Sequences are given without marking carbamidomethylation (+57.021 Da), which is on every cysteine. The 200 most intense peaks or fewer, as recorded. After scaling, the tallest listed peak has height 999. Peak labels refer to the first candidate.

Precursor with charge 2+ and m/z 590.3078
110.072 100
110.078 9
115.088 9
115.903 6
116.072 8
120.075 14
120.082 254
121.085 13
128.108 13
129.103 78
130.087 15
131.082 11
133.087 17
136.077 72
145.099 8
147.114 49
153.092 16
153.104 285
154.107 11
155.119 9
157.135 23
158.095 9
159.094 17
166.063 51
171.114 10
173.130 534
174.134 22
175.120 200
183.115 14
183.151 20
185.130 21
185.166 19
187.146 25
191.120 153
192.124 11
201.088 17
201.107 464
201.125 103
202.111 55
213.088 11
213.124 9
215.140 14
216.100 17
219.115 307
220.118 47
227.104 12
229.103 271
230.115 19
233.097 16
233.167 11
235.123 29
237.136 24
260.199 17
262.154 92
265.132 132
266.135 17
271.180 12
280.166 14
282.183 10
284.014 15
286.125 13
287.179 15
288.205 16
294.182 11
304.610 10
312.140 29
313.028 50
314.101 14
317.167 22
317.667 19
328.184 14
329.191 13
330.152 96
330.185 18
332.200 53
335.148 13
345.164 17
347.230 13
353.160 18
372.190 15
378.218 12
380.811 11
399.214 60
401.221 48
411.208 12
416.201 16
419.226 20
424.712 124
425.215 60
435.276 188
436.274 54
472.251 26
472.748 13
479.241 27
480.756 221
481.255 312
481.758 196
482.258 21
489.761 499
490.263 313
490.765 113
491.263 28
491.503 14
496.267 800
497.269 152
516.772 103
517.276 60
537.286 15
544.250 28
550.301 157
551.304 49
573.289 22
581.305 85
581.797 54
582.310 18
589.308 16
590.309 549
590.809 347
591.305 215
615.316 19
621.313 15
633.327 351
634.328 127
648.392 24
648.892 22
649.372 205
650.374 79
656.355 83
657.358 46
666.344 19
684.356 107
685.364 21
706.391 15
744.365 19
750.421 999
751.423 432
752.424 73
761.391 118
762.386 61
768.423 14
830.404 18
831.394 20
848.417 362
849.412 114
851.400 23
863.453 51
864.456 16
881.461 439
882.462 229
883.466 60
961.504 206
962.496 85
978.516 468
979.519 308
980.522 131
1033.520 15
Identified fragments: 175.12 is y1+ +R | 262.15 is y2+ +S | 399.21 is y3+ +H | 496.27 is y4+ +P | 633.33 is y5+ +H | 317.17 is y5++ | 761.39 is y6+ +Q | 848.42 is y7+ +S | 424.71 is y7++ | 961.50 is y8+ +L | 481.26 is y8++ | 516.77 is y9++ +A | 219.12 is b2+ +FA | 332.20 is b3+ +L | 684.36 is b6+ +SQH | 158.10 is y1-NH3+ | 479.24 is y4-NH3+ | 615.32 is y5-H2O+ | 744.37 is y6-NH3+ | 372.19 is y6-H2O++ | 830.40 is y7-H2O+ | 831.39 is y7-NH3+ | 416.20 is y7-NH3++ | 472.25 is y8-H2O++ | 201.11 is b2-H2O+ | 401.22 is b4-H2O+ | 666.34 is b6-H2O+ | 191.12 is a2+ | 656.36 is a6+ | 581.31 is parent-H2O++ | 581.80 is parent-NH3++ | 590.31 is parent++ | 335.15 is SQH-H2O internal | 353.16 is SQH internal | 110.07 is imm(H) | 120.08 is imm(F) | 121.09 is imm(F) isotope | 192.12 is a2+ isotope | 202.11 is b2-H2O+ isotope | 220.12 is b2+ isotope | 317.67 is y5++ isotope | 425.22 is y7++ isotope | 472.75 is y8-H2O++ isotope | 481.76 is y8++ isotope | 482.26 is y8++ 2nd isotope | 497.27 is y4+ isotope | 517.28 is y9++ isotope | 590.81 is parent++ isotope | 634.33 is y5+ isotope | 657.36 is a6+ isotope | 685.36 is b6+ isotope
What it could be:
1. FALSQHPHSR: 0.99
Mods: none
Chemical formula: C52H78N18O14
Source protein: Protein VAC14 homolog (VAC14, Q08AM6)
Position in protein: 60-69
Taxon: Homo sapiens
Neutral mass: 1178.601 Da
Order taken from the database: none

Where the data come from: Derived from Homo sapiens. Fragmentation: HCD.